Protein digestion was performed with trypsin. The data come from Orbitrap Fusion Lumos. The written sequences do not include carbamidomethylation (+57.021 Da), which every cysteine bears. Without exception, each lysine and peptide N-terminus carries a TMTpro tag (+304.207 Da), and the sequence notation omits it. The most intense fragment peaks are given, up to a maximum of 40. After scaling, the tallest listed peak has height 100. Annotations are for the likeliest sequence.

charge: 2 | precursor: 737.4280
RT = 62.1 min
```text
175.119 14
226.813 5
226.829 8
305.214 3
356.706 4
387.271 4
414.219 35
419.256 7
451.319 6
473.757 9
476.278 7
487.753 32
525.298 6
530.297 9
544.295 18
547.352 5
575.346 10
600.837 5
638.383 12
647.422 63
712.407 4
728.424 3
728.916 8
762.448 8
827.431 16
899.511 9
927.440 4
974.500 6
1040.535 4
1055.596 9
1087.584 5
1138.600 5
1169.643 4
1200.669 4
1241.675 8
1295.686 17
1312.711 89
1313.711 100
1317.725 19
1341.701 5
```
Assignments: y1 at 175.119; tag ion at 305.214; y3 at 387.271; b5++ at 414.219; b1 at 419.256; b2 at 476.278; b6++ at 487.753; b7++ at 544.295; a3 at 547.352; b3 at 575.346; b8++ at 600.837; y5 at 647.422; b4 at 712.407; precursor-H2O++ at 728.424; precursor-NH3++ at 728.916; y6 at 762.448; b5 at 827.431; y7 at 899.511; b6 at 974.500; y9 at 1055.596; b7 at 1087.584; b8 at 1200.669
Candidate sequences:
1. NGVHDFILVR (confidence 99%)
Modifications: only the fixed ones; Formula: C61[13C]7H109N17[15N]2O17; Theoretical neutral mass: 1472.8424 Da; Error: -0.7 ppm; Observed mass: 1472.841 Da